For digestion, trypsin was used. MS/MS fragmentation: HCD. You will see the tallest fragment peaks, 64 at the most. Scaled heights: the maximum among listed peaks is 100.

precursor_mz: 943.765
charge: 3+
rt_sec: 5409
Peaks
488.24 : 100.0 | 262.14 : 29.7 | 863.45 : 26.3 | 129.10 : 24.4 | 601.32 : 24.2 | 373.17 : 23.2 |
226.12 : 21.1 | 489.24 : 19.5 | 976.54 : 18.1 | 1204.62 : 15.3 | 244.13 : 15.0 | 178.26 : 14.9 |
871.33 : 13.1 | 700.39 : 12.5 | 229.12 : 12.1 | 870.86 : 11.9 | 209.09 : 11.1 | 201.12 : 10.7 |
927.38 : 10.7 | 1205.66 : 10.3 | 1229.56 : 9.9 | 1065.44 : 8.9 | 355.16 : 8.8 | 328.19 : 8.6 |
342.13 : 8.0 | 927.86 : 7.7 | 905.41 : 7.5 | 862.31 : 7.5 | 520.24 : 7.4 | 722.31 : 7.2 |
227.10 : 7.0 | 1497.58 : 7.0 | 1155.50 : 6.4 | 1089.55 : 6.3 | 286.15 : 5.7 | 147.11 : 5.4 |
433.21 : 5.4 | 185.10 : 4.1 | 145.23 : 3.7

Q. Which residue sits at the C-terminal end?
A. K, that is, lysine.

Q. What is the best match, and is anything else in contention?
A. DKEFSDDLDDDDSKDIIYVLPEDK
Estimated confidence: near certain, 99%
Runners-up: none in contention

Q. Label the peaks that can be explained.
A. 129.10: y1-H2O, 147.11: y1, 201.12: internal DL-CO, 226.12: b2-H2O, 227.10: b2-NH3, 229.12: internal DL, 244.13: b2, 262.14: y2, 342.13: internal PED, 355.16: b3-H2O, 373.17: b3, 488.24: y4, 520.24: b4, 601.32: y5, 700.39: y6, 722.31: b6, 863.45: y7, 927.38: b16++, 976.54: y8, 1065.44: b9

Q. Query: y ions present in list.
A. y1, y2, y4, y5, y6, y7 and y8.

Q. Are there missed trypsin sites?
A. Yes; the enzyme missed 2, after K2 and K14.